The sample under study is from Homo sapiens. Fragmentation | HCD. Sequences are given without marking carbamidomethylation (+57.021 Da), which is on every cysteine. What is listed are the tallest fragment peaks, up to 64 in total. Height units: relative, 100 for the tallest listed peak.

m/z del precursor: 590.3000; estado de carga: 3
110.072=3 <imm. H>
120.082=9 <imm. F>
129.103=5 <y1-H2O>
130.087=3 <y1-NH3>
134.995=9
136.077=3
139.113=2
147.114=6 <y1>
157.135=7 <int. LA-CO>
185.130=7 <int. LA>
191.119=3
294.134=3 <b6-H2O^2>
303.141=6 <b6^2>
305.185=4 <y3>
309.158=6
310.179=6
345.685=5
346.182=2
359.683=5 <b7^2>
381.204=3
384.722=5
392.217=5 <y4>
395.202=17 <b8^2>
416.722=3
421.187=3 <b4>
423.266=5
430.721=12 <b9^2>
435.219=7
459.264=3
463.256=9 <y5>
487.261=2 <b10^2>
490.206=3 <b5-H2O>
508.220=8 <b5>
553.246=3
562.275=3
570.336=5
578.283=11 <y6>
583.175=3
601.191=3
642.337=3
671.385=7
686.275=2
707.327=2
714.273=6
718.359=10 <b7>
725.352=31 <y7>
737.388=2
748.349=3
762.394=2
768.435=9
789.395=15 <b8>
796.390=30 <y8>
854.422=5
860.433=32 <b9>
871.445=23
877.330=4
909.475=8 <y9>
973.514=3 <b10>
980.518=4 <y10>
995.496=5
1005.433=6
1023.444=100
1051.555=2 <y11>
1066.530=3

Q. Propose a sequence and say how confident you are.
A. PAHDSPLAALAFDASGTK - very strong, 99%

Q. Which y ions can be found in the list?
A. y1, y3, y4, y5, y6, y7, y8, y9, y10 and y11.